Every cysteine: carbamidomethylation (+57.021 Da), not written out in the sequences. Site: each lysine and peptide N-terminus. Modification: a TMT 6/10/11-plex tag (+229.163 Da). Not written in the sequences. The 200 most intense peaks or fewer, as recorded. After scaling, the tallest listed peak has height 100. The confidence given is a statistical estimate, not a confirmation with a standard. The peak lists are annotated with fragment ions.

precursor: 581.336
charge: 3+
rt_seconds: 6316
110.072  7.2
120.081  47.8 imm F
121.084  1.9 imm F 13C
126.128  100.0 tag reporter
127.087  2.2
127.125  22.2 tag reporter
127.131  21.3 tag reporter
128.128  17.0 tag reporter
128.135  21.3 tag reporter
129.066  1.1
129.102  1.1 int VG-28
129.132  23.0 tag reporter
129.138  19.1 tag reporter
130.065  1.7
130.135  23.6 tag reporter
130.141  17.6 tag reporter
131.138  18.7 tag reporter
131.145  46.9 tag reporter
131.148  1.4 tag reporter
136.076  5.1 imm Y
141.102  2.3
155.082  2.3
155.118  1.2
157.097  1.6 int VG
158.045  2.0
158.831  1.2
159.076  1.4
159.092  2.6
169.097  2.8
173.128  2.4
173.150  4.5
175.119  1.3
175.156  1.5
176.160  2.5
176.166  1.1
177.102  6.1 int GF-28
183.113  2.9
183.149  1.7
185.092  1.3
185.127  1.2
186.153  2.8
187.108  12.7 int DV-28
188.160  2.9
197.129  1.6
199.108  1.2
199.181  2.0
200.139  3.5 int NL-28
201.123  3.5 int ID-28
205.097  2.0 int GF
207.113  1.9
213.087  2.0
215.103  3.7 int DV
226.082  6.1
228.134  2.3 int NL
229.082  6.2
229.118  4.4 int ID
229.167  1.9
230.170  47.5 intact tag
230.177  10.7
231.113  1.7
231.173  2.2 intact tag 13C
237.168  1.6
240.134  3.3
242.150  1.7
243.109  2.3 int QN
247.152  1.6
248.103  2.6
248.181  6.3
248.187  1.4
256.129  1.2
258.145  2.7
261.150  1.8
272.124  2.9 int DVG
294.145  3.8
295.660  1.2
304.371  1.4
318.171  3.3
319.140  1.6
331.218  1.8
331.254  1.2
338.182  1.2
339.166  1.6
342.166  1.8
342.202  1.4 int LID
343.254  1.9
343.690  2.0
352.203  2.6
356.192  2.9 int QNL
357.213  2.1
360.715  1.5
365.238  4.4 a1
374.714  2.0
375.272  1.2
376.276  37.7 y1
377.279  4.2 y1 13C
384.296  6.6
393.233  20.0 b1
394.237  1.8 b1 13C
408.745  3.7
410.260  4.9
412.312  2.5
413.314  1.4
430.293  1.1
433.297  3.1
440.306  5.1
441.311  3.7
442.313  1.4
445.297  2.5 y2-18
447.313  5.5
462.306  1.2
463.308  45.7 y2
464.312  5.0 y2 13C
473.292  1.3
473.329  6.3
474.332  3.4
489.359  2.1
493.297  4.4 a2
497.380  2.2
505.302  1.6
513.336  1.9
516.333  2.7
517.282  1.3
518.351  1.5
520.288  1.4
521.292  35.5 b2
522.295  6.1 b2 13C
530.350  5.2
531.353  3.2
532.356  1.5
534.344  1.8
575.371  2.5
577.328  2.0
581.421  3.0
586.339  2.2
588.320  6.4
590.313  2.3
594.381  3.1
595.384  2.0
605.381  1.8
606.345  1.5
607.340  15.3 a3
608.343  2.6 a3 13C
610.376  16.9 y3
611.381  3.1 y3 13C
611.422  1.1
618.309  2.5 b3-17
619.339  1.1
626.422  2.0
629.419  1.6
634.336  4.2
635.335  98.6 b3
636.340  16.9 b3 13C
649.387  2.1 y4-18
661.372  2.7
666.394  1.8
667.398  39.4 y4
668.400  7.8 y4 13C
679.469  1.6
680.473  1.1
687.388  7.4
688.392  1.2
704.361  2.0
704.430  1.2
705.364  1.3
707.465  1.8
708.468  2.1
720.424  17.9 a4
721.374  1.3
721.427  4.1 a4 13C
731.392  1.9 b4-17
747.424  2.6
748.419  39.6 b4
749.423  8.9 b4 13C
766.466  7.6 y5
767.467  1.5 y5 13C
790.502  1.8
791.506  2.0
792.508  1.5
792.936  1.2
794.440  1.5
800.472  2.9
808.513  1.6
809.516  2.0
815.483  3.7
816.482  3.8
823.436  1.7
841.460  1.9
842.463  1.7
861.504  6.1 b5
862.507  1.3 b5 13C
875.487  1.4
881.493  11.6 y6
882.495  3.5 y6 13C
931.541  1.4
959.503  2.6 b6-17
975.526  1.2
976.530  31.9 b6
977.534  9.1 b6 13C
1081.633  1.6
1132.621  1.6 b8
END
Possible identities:
1) YQNLIDVGFSK, probability 0.99
PTMs: only the fixed ones
Formula: C75[13C]8H130N16[15N]2O22
Calculated mass: 1740.9816 Da
Intensity explained: 76%
Cleavages seen: 10 of 10
From protein: Cell division cycle protein 23 homolog (CDC23, Q9UJX2)
Location: 251-261
Taxon: Homo sapiens
Neutral mass: 1740.986 Da
Order taken from the database: none

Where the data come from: The material is from Homo sapiens. Experimental condition: run type: fraction series; material: cells; fraction: 6. Protein cleavage by trypsin. Recorded with HCD fragmentation (instrument: Q Exactive HF).